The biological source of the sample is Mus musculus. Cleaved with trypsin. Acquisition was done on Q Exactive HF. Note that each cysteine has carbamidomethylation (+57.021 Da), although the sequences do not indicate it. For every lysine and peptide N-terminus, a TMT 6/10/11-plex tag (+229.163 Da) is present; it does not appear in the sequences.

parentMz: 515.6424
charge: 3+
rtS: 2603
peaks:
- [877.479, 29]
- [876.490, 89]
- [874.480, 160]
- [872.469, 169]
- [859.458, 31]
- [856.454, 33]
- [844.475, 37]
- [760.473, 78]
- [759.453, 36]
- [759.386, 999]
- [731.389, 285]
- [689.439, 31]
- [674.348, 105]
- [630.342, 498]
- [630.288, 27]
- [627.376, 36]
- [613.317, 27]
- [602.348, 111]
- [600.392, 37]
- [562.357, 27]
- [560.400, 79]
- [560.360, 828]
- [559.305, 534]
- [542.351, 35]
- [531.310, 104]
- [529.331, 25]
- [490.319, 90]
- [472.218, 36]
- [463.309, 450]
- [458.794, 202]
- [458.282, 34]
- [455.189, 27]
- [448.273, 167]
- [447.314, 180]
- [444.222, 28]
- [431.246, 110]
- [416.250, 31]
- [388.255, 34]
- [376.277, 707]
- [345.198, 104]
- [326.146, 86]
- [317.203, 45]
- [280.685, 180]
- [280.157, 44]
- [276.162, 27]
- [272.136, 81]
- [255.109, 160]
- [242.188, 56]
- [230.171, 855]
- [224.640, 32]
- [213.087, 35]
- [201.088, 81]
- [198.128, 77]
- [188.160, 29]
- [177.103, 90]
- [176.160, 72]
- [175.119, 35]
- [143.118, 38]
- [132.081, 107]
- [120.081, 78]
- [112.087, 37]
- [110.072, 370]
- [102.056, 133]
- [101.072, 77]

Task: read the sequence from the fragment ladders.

The uncharged mass of the precursor at m/z 515.6424 (3+) is 1543.905 Da.

y series | from C-terminus | start H2O + H+ (19.018):
y1 376.277: +357.259 = K(+229.16)
y2 463.309: +87.032 = S
y3 560.360: +97.051 = P
Step from the final y ion to the whole peptide (MH+): 984.55 = an unassigned stretch

With a proton (1.007) as the starting point, the b ladder from the N-terminus reads:
b1 317.203: +316.196 = S with the terminal +229.16
b2 431.246: +114.043 = N
b3 559.305: +128.059 = Q
b4 630.342: +71.037 = A
b5 759.386: +129.044 = E
b6 872.469: +113.083 = L/I

Given the precursor mass, the b ion at 872.469 and the y ion at 560.360 break bonds that are 113.09 apart: L/I

The peptide that matches is SNQAELLPSK, with a calculated mass of 1543.898 Da. The mass differences alone cannot distinguish L from I.

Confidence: 0.99
Peak identities:
b5+: 759.386
cleaved tag: 230.171
y3+: 560.360
y1+: 376.277
b3+: 559.305
b4+: 630.342
y2+: 463.309
a5+: 731.389
y3++: 280.685
b6+: 872.469
imm E: 102.056
a4+: 602.348
b2+: 431.246
a3+: 531.310
AE internal: 201.088
imm Q: 101.072
b1+: 317.203
a6+: 844.475
y3-H2O+: 542.351
b4-NH3+: 613.317